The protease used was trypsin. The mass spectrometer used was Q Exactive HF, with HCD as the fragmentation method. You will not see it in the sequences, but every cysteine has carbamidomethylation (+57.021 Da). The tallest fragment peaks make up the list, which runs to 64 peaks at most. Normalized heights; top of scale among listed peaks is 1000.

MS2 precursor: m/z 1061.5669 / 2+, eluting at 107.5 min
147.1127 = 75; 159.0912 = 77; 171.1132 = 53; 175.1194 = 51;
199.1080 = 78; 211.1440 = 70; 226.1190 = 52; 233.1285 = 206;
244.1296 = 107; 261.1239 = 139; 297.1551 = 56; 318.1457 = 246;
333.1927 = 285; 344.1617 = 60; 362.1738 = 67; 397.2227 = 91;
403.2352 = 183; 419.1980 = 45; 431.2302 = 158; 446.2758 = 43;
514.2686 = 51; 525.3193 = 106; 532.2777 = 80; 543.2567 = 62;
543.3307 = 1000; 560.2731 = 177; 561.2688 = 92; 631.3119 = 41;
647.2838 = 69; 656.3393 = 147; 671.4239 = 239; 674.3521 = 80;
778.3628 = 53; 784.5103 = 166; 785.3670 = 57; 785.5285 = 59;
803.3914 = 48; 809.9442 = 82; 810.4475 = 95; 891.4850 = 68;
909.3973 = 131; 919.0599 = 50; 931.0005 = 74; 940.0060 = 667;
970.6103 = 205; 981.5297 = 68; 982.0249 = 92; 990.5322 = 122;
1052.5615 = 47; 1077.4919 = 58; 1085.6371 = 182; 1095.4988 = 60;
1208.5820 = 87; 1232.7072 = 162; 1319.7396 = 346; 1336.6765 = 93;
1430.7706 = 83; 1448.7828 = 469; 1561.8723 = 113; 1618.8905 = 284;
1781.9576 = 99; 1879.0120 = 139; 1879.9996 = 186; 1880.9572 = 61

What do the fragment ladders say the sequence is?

The precursor at m/z 1061.5669 with charge 2+ has a neutral mass of 2121.119 Da.

The y series goes from the C-terminus, and its starting value is water plus a proton (19.018):
y1 147.1127: +128.0949 = K
y2 333.1927: +186.0800 = W
y3 446.2758: +113.0831 = L/I
y4 543.3307: +97.0549 = P
y5 671.4239: +128.0932 = K
y6 784.5103: +113.0864 = L/I
y8 970.6103: +186.1000 = possibly S + V (order not shown)
y9 1085.6371: +115.0268 = D
y10 1232.7072: +147.0701 = F
y11 1319.7396: +87.0324 = S
y12 1448.7828: +129.0432 = E
y13 1561.8723: +113.0895 = L/I
y14 1618.8905: +57.0182 = G
y15 1781.9576: +163.0671 = Y
y16 1879.0120: +97.0544 = P
Remainder from the last y ion to MH+: 243.11 = possibly D + K, or G + W, or R + S (order not shown)

b ions in order from the N-terminus, measured from a proton (1.007):
b? 244.1296: +243.1223 = possibly D + K, or R + S (order not shown)
b? 561.2688: +317.1392 = possibly M + W (order not shown)
b? 674.3521: +113.0833 = L/I
b? 803.3914: +129.0393 = E

These singly charged ions give only part of the sequence: <gap 243.1223>PYGLESFD<gap 186.1000>LKPLWK. Each L may be isoleucine.

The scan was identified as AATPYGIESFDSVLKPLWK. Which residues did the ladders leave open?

AAT weighs 243.122, for the gap of 243.1223.
SV weighs 186.100, for the gap of 186.1000.
Its calculated mass is 2121.115 Da, and the precursor gives 2121.119.

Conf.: 99%
Ion assignments: 543.3307 (y4), 940.0060 (y16++), 1448.7828 (y12), 1319.7396 (y11), 333.1927 (y2), 1618.8905 (y14), 318.1457 (int. PYG), 671.4239 (y5), 233.1285 (int. PY-CO), 970.6103 (y8), 1879.9996 (y16 13C), 1085.6371 (y9), 560.2731 (int. PYGIE), 784.5103 (y6), 1232.7072 (y10), 431.2302 (int. PYGI), 656.3393 (b7-H2O), 1879.0120 (y16), 261.1239 (int. PY), 990.5322 (y17++), 1561.8723 (y13), 244.1296 (b3), 525.3193 (y4-H2O), 1781.9576 (y15), 810.4475 (y14++ 13C), 561.2688 (b6), 982.0249 (y17-NH3++), 397.2227 (int. PLW), 1430.7706 (y12-H2O), 809.9442 (y14++), 674.3521 (b7), 199.1080 (int. TP), 159.0912 (imm W), 147.1127 (y1), 931.0005 (y16-H2O++), 211.1440 (int. PL), 891.4850 (y15++), 981.5297 (y17-H2O++), 362.1738 (int. TPY), 543.2567 (b6-H2O), 344.1617 (int. TPY-H2O), 171.1132 (int. GI), 226.1190 (b3-H2O), 803.3914 (b8), 1052.5615 (p-H2O++), 446.2758 (y3)